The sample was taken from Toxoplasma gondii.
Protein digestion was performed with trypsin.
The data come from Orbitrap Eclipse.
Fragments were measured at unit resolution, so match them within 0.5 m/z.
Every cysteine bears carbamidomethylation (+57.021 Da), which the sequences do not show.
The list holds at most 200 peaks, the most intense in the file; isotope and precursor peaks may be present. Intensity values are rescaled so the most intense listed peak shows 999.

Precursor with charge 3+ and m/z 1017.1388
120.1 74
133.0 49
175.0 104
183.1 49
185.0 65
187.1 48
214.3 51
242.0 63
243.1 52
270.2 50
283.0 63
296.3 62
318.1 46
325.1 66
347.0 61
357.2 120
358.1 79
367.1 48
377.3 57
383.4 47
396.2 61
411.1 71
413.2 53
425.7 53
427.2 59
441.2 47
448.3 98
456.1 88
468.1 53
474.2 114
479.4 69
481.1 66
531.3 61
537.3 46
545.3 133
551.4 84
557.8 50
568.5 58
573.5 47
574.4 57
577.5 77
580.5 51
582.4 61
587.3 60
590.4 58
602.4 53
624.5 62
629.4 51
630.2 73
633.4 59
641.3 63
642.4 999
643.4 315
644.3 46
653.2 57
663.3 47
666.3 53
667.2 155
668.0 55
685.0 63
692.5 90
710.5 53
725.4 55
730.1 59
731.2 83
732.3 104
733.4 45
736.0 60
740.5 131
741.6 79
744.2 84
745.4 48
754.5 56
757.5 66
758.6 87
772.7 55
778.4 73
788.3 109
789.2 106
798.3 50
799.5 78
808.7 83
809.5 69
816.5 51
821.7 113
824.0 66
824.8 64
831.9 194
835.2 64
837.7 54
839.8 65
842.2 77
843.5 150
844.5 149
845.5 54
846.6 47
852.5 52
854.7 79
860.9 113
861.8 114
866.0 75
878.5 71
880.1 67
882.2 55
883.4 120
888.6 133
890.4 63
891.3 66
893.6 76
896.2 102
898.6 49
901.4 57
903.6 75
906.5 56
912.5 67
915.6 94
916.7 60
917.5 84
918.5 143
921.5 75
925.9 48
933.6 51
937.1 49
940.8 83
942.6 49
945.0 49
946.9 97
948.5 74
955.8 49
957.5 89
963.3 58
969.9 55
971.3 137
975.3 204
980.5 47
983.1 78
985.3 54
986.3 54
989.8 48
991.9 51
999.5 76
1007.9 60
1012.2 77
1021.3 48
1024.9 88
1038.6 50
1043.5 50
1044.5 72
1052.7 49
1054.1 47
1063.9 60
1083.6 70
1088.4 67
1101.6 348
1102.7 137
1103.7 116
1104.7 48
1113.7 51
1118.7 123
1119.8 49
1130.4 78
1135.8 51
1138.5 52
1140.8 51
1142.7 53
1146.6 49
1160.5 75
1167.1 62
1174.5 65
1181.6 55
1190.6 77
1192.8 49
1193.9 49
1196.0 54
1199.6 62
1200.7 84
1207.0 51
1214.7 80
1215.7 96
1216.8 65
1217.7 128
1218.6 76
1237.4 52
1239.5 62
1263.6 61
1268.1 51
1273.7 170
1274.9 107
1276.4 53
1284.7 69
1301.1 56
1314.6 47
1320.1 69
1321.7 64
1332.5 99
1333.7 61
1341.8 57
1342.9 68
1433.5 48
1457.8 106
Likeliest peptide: SDRDGPPYTEVDFLDQLGSLSDPPEGSR (99%)
PTMs: none; Matched intensity: 27%; Backbone bonds with an ion: 16 of 27; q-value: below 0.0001
Peak labels:
- 120.1: imm F
- 175.0: y1 or a2
- 448.3: y4
- 474.2: b4
- 531.3: b5
- 545.3: y5
- 642.4: y6
- 643.4: y6 isotope
- 667.2: b12^2+
- 725.4: b7
- 740.5: b13^2+ or y7-NH3
- 757.5: y7
- 888.6: b8
- 918.5: b16^2+
- 957.5: y9
- 975.3: b17^2+
- 1101.6: y11
- 1102.7: y11 isotope
- 1118.7: b10
- 1119.8: b10 isotope
- 1200.7: b11-NH3
- 1214.7: y12
- 1217.7: b11
- 1218.6: b11 isotope
- 1332.5: b12
- 1333.7: b12 isotope
- 1342.9: y13
- 1457.8: y14